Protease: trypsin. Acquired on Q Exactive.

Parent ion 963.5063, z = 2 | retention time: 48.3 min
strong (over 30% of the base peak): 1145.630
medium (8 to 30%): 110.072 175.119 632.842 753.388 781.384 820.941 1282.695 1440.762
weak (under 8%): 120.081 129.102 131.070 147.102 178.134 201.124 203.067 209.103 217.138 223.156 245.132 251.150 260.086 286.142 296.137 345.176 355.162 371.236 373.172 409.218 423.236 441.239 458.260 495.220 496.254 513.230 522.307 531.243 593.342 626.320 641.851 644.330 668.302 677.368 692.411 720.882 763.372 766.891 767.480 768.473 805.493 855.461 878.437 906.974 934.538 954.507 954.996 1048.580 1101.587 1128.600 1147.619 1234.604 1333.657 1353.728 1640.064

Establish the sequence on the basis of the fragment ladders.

The precursor has m/z 963.5063 and charge 2+, which gives a neutral mass of 1924.998 Da.

y series (read from the C-terminus; start 19.018, water plus a proton):
y1 175.119: +156.101 = R
y3 423.236: +248.117 = a gap that fits F + T (order open)
y4 522.307: +99.071 = V
y5 593.342: +71.035 = A
y6 692.411: +99.069 = V
y7 805.493: +113.082 = L/I
y8 934.538: +129.045 = E
y9 1048.580: +114.042 = N
y10 1145.630: +97.050 = P
y11 1282.695: +137.065 = H
y12 1353.728: +71.033 = A
y13 1440.762: +87.034 = S
Step from the last y ion to MH+: 485.24 = an unresolved gap

Reading from the N-terminal end, the b series starts at a proton (1.007):
b 286.142: +285.135 = a gap that fits E + R, or V + W (order open)
b 373.172: +87.030 = S
b 644.330: +271.158 = an unresolved gap
b 781.384: +137.054 = H
b 878.437: +97.053 = P
b 1234.604: +356.167 = an unresolved gap

b 373.172 plus y 1440.762 differs from the neutral mass plus two protons by 113.08 = L/I

These steps get as far as <gap 285.135>SLSAHPNELVAV<gap 248.117>R, leaving the gaps open. L = Leu or Ile.

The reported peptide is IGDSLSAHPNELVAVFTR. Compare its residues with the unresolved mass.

Gap 285.135 -> IGD (285.132)
Gap 248.117 -> FT (248.116)
The whole peptide comes to 1925.001 Da, against 1924.998 measured.

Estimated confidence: 99%
Ions assigned:
- 1145.630: y_10
- 781.384: b_8
- 1282.695: y_11
- 110.072: immonium H
- 820.941: y_15++
- 753.388: a_8
- 632.842: y_11-H2O++
- 1440.762: y_13
- 175.119: y_1
- 720.882: y_13++
- 641.851: y_11++
- 1353.728: y_12
- 954.996: p-NH3++
- 906.974: y_17++
- 373.172: b_4
- 1048.580: y_9
- 805.493: y_7
- 763.372: b_8-H2O
- 593.342: y_5
- 522.307: y_4
- 954.507: p-H2O++
- 423.236: y_3
- 355.162: b_4-H2O
- 644.330: b_7
- 878.437: b_9
- 296.137: int. SAH
- 934.538: y_8
- 1234.604: b_12
- 692.411: y_6
- 409.218: int. LSAH
- 203.067: int. DS
- 209.103: int. AH
- 286.142: b_3
- 626.320: b_7-H2O
- 677.368: y_12++
- 201.124: int. SL
- 1128.600: y_10-NH3
- 120.081: immonium F
- 345.176: a_4